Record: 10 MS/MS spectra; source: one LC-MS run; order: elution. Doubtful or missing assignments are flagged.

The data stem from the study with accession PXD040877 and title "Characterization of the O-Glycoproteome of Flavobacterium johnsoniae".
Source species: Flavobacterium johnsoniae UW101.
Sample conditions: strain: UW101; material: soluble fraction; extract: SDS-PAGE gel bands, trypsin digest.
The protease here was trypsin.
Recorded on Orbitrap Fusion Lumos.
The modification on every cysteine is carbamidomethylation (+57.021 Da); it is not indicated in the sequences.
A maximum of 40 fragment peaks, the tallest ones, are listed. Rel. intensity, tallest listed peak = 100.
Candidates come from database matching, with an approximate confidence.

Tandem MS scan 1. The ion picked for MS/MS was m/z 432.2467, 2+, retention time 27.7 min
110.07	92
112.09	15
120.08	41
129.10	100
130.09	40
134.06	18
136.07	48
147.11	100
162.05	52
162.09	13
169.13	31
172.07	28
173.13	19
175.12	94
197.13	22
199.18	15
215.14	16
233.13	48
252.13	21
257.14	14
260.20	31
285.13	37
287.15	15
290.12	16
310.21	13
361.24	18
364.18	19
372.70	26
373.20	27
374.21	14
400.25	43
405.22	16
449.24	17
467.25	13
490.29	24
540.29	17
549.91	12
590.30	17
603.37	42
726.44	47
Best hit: M(+15.99)LIETLK
Estimated confidence: strong
Competing matches: n/a
Molecular formula: C38H70N8O12S
Species: Flavobacterium johnsoniae
Residues the ladder does not order: M1-L2
Marked peaks: 147.11 -> y1+; 260.20 -> y2+; 361.24 -> y3+; 490.29 -> y4+; 603.37 -> y5+; 374.21 -> b3+; 129.10 -> y1-H2O+; 130.09 -> y1-NH3+; 197.13 -> b2-CH4SO+; 310.21 -> b3-CH4SO+; 233.13 -> a2+; 400.25 -> parent-CH4SO++

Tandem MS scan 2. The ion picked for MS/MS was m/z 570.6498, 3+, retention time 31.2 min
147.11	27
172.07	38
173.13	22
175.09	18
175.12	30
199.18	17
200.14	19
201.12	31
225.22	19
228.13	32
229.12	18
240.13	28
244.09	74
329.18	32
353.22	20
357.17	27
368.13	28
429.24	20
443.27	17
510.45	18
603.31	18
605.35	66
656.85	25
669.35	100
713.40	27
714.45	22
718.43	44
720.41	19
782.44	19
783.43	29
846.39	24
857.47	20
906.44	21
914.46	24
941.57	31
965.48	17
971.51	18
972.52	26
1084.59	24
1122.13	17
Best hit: GNIIEVINHNVGFRK
Estimated confidence: very strong
Competing matches: n/a
Molecular formula: C76H124N24O21
Species: Flavobacterium johnsoniae
Residues the ladder does not order: G1-N2, E5-V6, N10-R14
Marked peaks: 147.11 -> y1+; 720.41 -> y6+; 857.47 -> y7+; 429.24 -> y7++; 971.51 -> y8+; 1084.59 -> y9+; 656.85 -> y11++; 713.40 -> y12++; 172.07 -> b2+; 972.52 -> b9-H2O+

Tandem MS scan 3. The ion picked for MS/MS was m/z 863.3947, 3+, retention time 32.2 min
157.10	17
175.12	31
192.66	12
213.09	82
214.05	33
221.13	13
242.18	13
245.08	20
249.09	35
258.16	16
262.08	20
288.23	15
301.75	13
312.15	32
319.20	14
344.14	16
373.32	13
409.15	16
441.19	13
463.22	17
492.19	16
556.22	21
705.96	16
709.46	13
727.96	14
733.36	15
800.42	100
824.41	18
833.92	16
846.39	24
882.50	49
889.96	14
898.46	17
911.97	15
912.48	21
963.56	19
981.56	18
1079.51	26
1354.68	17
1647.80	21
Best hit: no peptide assigned

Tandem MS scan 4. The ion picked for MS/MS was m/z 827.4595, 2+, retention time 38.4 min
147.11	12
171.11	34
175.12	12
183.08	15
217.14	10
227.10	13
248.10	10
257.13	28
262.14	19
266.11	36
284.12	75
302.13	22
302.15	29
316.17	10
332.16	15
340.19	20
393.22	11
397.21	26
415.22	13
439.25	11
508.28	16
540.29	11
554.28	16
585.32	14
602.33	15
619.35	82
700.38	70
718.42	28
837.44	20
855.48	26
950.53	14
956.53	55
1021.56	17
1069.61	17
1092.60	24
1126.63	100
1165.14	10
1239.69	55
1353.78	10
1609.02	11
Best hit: none found

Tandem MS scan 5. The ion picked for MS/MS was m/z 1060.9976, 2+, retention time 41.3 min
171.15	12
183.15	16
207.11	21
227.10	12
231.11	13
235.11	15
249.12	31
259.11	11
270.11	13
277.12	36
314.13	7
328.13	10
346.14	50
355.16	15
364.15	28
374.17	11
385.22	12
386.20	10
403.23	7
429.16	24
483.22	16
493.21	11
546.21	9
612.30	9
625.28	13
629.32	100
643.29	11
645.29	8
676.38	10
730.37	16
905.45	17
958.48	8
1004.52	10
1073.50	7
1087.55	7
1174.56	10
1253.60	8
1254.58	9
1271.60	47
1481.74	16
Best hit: none found

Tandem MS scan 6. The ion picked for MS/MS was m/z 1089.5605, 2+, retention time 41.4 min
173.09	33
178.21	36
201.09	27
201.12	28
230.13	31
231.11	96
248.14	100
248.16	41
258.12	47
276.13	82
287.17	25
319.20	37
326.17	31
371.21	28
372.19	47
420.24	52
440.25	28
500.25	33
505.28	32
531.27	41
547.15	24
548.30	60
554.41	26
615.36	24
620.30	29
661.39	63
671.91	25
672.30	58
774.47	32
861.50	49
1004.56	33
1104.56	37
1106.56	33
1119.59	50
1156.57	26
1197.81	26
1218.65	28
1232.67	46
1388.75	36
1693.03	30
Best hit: unassigned

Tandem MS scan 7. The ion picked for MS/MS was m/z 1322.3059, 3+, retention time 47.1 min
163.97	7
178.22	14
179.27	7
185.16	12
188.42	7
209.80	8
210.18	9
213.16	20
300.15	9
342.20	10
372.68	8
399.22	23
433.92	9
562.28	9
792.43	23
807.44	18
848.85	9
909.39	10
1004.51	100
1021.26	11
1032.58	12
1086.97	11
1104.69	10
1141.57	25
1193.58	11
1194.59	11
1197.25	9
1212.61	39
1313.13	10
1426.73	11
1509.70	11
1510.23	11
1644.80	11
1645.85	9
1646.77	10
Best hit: none found
A peptide near this m/z would explain some peaks: VIEGLYDGVSTSELDNLAAETAASMTIAHPDYAQLAAR (3+, m/z 1321.97): 213.16 -> b2+; 342.20 -> b3+; 399.22 -> b4+; 1004.51 -> y9+; 1141.57 -> y10+; 1212.61 -> y11+

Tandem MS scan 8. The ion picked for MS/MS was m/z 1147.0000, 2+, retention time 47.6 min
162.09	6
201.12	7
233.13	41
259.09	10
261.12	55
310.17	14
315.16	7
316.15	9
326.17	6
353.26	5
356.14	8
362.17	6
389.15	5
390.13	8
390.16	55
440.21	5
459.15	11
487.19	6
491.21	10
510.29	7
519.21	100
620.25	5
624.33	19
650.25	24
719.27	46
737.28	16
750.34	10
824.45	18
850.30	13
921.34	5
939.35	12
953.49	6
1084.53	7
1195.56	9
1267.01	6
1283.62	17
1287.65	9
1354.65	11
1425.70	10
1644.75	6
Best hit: unassigned

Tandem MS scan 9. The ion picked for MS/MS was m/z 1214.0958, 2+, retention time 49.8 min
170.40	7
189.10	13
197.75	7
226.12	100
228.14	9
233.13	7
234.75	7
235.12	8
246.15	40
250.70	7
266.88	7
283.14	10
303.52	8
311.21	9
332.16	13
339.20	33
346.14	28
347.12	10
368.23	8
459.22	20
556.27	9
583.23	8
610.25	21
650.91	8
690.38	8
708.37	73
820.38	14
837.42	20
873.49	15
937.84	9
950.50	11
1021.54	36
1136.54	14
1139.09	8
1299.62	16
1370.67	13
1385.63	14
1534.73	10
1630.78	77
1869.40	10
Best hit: no reliable match

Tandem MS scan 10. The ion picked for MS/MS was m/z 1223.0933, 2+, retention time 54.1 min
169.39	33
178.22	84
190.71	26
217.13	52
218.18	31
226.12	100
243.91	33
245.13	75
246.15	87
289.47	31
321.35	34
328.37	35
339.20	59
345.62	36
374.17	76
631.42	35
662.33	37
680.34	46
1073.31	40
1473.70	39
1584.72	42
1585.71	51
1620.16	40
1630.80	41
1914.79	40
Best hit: unidentified